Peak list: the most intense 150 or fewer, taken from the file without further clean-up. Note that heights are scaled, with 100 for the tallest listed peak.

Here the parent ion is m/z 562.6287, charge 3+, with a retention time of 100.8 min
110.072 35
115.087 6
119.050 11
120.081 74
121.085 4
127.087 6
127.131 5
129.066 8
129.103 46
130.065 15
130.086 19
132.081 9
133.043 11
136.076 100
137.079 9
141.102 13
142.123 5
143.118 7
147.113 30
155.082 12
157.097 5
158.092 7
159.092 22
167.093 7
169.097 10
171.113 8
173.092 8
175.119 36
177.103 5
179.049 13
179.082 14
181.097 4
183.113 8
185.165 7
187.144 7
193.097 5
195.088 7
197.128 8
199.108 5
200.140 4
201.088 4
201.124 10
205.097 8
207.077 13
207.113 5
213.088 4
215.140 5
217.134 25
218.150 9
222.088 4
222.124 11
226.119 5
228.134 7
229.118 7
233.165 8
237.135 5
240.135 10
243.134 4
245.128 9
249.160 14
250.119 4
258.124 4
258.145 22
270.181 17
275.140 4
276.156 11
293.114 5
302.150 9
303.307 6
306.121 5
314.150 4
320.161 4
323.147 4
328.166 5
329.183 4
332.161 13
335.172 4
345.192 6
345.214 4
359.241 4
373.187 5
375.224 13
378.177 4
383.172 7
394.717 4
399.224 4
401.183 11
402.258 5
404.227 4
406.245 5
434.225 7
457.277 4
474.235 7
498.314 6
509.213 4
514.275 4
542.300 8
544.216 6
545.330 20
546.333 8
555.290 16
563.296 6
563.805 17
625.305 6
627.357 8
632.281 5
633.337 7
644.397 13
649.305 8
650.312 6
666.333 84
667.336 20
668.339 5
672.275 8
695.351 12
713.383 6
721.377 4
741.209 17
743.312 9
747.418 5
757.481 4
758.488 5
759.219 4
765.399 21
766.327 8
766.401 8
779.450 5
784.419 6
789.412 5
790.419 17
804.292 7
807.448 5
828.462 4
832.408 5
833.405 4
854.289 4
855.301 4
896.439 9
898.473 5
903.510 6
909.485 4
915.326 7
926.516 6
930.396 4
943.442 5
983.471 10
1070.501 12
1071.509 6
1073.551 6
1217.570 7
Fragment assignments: 147.113 [y1], 276.156 [y2], 375.224 [y3], 545.330 [y5], 644.397 [y6], 757.481 [y7], 544.216 [b5], 672.275 [b6], 743.312 [b7], 129.103 [y1-H2O], 130.086 [y1-NH3], 258.145 [y2-H2O], 193.097 [a2], 270.181 [int(IVG)], 323.147 [int(GHQ)], 399.224 [int(GIVE)], 110.072 [imm. H], 136.076 [imm. Y], 159.092 [imm. W], 137.079 [imm. Y+i], 546.333 [y5+i]
Best match: YGEGHQAWIVGIVEK, 99%
Formula: C78H116N20O22; Calculated mass: 1684.8573 Da; Protein's organism: Mus musculus; Stretches of unproven order: Y1-H5, G11-I12

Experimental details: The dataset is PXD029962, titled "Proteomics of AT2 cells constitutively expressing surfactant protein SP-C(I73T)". Species: Mus musculus. AT2 cells isolated, proteins extracted by MPLEx, reduced, alkylated, trypsin digested, C18 desalted; nanoLC (70 cm C18) on Q Exactive HF-X, data-dependent HCD, label-free. Conditions of this sample: strain: C57BL/6J; material: isolated lung alveolar type 2 cells; genotype: wild type (WT/CreERT). The protease used was trypsin. Frag. method: HCD.